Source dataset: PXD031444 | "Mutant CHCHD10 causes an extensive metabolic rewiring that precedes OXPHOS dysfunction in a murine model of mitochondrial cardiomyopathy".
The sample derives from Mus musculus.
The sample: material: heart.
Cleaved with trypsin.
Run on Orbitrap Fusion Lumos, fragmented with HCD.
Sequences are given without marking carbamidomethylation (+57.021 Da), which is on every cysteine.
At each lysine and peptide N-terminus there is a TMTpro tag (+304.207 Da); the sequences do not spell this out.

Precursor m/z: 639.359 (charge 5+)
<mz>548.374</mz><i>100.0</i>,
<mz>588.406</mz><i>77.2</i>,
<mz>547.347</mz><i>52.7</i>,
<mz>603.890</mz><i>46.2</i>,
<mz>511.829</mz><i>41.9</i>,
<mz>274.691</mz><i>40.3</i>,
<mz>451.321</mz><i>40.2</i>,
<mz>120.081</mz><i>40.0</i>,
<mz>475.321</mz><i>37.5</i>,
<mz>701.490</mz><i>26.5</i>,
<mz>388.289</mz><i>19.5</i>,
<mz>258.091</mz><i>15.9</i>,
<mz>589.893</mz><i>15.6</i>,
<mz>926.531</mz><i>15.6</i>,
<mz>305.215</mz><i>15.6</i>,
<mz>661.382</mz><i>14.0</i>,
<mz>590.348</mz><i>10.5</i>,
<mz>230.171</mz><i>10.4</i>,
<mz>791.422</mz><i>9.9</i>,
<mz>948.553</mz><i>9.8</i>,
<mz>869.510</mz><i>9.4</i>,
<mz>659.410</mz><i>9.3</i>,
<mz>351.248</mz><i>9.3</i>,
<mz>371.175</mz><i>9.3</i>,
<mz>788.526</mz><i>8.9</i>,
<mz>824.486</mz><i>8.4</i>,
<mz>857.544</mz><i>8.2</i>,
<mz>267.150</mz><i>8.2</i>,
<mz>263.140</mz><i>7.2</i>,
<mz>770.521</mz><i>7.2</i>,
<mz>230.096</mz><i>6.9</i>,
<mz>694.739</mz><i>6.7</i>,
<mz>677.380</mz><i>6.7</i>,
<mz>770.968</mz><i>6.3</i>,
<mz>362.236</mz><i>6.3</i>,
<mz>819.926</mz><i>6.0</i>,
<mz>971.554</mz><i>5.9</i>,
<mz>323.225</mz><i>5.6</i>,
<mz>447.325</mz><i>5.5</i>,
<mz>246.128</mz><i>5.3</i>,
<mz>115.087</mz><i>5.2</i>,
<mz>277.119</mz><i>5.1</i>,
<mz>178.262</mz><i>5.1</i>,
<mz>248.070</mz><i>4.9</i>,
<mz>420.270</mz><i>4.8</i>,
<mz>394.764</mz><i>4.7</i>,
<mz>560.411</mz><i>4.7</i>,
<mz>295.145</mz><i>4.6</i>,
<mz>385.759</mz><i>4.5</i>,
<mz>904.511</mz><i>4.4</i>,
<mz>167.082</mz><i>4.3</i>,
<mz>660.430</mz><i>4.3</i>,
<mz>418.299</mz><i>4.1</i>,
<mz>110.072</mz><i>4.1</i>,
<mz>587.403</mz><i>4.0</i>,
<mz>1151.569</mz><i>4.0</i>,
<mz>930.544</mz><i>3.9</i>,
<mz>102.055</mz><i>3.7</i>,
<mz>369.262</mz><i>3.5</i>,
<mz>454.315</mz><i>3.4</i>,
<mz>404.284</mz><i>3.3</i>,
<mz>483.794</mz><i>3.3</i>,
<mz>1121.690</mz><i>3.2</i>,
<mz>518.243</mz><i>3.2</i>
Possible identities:
- GLLLSCIEDKNPCIFFEPK (99%)
Matched intensity: 61%; Bond coverage: 12 of 18; Protein match: 2-oxoisovalerate dehydrogenase subunit beta, mitochondrial (Bckdhb, Q6P3A8); Residues: 221-239; Species: Mus musculus; Observed mass: 3191.759 Da
Assigned peaks: 102.055 [immonium E], 120.081 [immonium F], 230.096 [int. PC-CO], 248.070 [int. SC], 258.091 [int. PC], 267.150 [int. FF-CO], 274.691 [y2^2+], 277.119 [int. FE], 295.145 [int. FF], 305.215 [whole tag], 362.236 [b1], 371.175 [int. PCI], 447.325 [a2], 451.321 [y1], 475.321 [b2], 518.243 [int. PCIF], 548.374 [y2], 560.411 [a3], 588.406 [b3], 659.410 [y3-H2O], 677.380 [int. EDK], 701.490 [b4], 788.526 [b5], 791.422 [int. EDKN], 824.486 [y4], 869.510 [b10^2+], 926.531 [b11^2+], 930.544 [b6-H2O], 948.553 [b6], 971.554 [y5]